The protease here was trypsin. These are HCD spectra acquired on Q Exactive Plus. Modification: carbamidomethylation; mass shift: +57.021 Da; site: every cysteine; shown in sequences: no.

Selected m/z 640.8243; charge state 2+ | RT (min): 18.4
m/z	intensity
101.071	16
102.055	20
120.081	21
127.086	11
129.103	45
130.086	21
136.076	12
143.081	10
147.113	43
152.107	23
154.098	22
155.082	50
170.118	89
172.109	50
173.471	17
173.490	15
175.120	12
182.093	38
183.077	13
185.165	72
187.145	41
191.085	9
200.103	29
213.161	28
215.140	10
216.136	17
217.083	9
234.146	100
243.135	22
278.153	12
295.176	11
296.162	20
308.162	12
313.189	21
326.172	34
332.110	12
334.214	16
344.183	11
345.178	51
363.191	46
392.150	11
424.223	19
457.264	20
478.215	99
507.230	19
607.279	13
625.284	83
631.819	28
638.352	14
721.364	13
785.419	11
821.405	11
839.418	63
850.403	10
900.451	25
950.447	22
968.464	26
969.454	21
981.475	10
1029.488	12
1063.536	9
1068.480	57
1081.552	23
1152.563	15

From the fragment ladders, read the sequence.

Precursor neutral mass is 1279.634 Da (m/z 640.8243, charge state 2+).

y ladder from the C-terminus, baseline water + proton = 19.018:
y1 147.113: +128.095 = K
y2 234.146: +87.033 = S
y3 363.191: +129.045 = E
y4 478.215: +115.024 = D
y5 625.284: +147.069 = F
y? 839.418: +214.134 = a mass that would fit L/I + T
y? 968.464: +129.046 = E
y? 1081.552: +113.088 = L/I
Intact peptide (MH+) less the final y ion: 199.09 = a mass that would fit A + Q

The b ions, taken from the N-terminus, build up from a proton (1.007):
b2 200.103: +199.096 = a mass that would fit A + Q
b3 313.189: +113.086 = L/I

Together the steps give {199.096}LE{214.134}FDESK, with each open stretch written as its mass. Leu and Ile weigh the same, so both are written L.

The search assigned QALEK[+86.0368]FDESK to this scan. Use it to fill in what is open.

Gap 199.096 -> QA (199.096)
Gap 214.134 -> K[+86.0368] (214.132)
Its calculated mass is 1279.630 Da, and the precursor gives 1279.634.

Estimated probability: 90%
Assignments: 234.15 = y2+, 478.22 = y4+, 625.28 = y5+, 839.42 = y6+, 345.18 = y3-H2O+, 172.11 = a2+, 363.19 = y3+, 129.10 = y1-H2O+, 147.11 = y1+, 182.09 = b2-H2O+, 326.17 = int. EK[+86.0368]-H2O, 200.10 = b2+, 631.82 = p-H2O++, 968.46 = y7+, 900.45 = b7-H2O+, 1081.55 = y8+, 243.14 = int. LE, 950.45 = y7-H2O+, 130.09 = y1-NH3+, 313.19 = b3+, 120.08 = imm F, 296.16 = b3-NH3+, 457.26 = int. LEK[+86.0368], 102.06 = imm E, 424.22 = b4-H2O+, 216.14 = y2-H2O+, 101.07 = a1+, 638.35 = b5-H2O+, 183.08 = b2-NH3+, 607.28 = y5-H2O+, 1029.49 = b8-H2O+, 332.11 = int. DES, 295.18 = b3-H2O+, 821.41 = y6-H2O+, 785.42 = b6-H2O+, 344.18 = int. EK[+86.0368], 392.15 = int. FDE, 215.14 = int. LE-CO, 217.08 = int. ES, 1063.54 = y8-H2O+